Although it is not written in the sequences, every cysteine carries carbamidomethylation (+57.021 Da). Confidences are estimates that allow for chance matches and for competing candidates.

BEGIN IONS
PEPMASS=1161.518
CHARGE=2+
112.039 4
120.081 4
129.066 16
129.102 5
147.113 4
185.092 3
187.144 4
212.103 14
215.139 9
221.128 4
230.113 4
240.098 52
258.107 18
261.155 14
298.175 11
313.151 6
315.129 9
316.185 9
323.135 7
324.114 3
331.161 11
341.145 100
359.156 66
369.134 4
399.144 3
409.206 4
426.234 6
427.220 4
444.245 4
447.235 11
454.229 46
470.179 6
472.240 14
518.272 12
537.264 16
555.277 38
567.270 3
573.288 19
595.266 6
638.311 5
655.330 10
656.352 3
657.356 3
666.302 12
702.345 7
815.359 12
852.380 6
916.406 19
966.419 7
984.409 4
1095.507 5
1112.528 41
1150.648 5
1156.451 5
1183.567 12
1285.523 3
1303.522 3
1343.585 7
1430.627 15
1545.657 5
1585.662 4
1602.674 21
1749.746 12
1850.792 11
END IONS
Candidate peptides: {"[Acetyl]-SQTLTFGDSCAPVTCHAWNK": "99%"}
Elemental formula: C99H148N28O33S2; Calculated mass: 2321.0205 Da; Share of listed intensity explained: 82%; Cleavages seen: 17 of 19; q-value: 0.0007; Measured neutral mass: 2321.021 Da
Marked peaks:
y1	147.113
y2	261.155
y3	447.235
y4	518.272
y5	655.330
y6	815.359
y7	916.406
y9	1112.528
y10	1183.567
y11	1343.585
y12	1430.627
y13	1545.657
y14	1602.674
y15	1749.746
y16	1850.792
b2	258.107
b3	359.156
b4	472.240
b5	573.288
y1-H2O	129.102
y9-NH3	1095.507
y14-NH3	1585.662
b2-H2O	240.098
b3-H2O	341.145
b4-H2O	454.229
b5-H2O	555.277
b6-H2O	702.345
a2	230.113
a3	331.161
a4	444.245
internal TL-CO	187.144
internal TL	215.139
internal PVT	298.175
internal TLT	316.185
internal CHA	369.134
internal TCH	399.144
internal TCHA	470.179
internal PVTCH	595.266
internal PVTCHA	666.302
imm F	120.081

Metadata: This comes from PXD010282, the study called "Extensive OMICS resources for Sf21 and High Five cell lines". The study's record names Spodoptera frugiperda and Trichoplusia ni. Experimental condition: strain: Sf21; material: cells; extract: tryptic peptides, high pH reversed-phase prefractionated; method: MaxQuant Andromeda peak list, HCD FTMS. Proteolysis was carried out with trypsin. Fragments with a clear isotope pattern were recalculated as singly charged ions.